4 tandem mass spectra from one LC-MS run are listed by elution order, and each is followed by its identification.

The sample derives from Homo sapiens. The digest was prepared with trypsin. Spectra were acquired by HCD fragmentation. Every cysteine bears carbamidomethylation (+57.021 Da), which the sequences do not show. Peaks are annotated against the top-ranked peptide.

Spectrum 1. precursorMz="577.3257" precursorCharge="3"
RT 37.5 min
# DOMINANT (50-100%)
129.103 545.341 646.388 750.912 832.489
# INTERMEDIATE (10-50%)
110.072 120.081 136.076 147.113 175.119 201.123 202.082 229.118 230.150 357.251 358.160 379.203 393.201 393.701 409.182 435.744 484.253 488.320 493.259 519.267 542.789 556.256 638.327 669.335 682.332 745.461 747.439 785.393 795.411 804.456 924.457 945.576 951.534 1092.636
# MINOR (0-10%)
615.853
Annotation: 175.119 y1, 488.320 y4, 545.341 y5, 646.388 y6, 745.461 y7, 832.489 y8, 945.576 y9, 1092.636 y10, 750.912 y14++, 230.150 b2, 638.327 b6, 785.393 b7, 393.201 b7++, 493.259 b9++, 542.789 b10++, 484.253 b9-H2O++, 201.123 internal LS, 409.182 internal DVGH, 110.072 Imm-H, 120.081 Imm-F
Ranked matches:
  TKDVGHFLSVTGTVIR (prob. 0.99)

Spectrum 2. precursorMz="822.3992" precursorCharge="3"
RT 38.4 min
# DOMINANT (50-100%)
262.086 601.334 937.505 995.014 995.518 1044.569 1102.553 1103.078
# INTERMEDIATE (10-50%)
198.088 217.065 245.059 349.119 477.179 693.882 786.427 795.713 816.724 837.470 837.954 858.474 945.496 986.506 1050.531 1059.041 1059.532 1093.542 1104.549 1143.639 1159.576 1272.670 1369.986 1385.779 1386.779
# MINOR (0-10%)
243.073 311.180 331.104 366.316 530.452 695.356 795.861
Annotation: 601.334 y5, 858.474 y7, 945.496 y8, 1044.569 y9, 1143.639 y10, 1272.670 y11, 1385.779 y12, 786.427 y14++, 937.505 y17++, 995.014 y18++, 1059.041 y19++, 1102.553 y20++, 1159.576 y21++, 262.086 b2, 349.119 b3, 477.179 b4, 986.506 y18-NH3++, 1050.531 y19-NH3++, 1093.542 y20-H2O++, 198.088 b2-CH4SO, 245.059 b2-NH3, 331.104 b3-H2O, 816.724 parent-NH3+++, 995.518 y18++ isotope, 1386.779 y12 isotope
Ranked matches:
  M(ox)NSQDSNTSVLEVVSEKPLSER (prob. 0.99)

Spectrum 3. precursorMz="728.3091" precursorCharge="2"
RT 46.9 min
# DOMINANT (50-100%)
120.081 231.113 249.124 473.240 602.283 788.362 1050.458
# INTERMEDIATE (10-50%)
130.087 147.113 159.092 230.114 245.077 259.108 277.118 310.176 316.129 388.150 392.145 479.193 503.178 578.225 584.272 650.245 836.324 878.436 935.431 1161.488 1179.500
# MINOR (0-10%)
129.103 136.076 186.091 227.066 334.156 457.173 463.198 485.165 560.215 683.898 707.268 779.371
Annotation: 147.113 y1, 310.176 y2, 473.240 y3, 602.283 y4, 788.362 y5, 935.431 y6, 1050.458 y7, 1179.500 y8, 277.118 b2, 129.103 y1-H2O, 130.087 y1-NH3, 584.272 y4-H2O, 1161.488 y8-H2O, 259.108 b2-H2O, 388.150 b3-H2O, 503.178 b4-H2O, 650.245 b5-H2O, 836.324 b6-H2O, 249.124 a2, 227.066 internal ED-H2O, 245.077 internal ED, 316.129 internal WE, 334.156 internal FW, 392.145 internal FED, 463.198 internal FWE, 479.193 internal WEY, 578.225 internal EDFW, 120.081 Imm-F, 136.076 Imm-Y, 159.092 Imm-W
Ranked matches:
  EFEDFWEYYK (prob. 0.99)

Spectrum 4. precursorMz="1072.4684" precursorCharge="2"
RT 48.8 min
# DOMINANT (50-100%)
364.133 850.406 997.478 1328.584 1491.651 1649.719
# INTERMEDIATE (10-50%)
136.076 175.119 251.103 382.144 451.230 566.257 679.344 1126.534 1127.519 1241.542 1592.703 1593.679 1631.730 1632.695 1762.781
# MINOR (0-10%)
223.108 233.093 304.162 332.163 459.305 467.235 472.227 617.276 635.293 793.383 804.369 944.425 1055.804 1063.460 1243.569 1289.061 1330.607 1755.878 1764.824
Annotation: 175.119 y1, 304.162 y2, 451.230 y3, 566.257 y4, 679.344 y5, 793.383 y6, 850.406 y7, 997.478 y8, 1126.534 y9, 1241.542 y10, 1328.584 y11, 1491.651 y12, 1592.703 y13, 1649.719 y14, 1762.781 y15, 251.103 b2, 382.144 b3, 1632.695 y14-NH3, 233.093 b2-H2O, 364.133 b3-H2O, 635.293 b6-H2O, 223.108 a2, 1063.460 parent-H2O++, 332.163 internal SML, 136.076 Imm-Y
Ranked matches:
  YSMLGTYSDEFGNLDFER (prob. 0.99)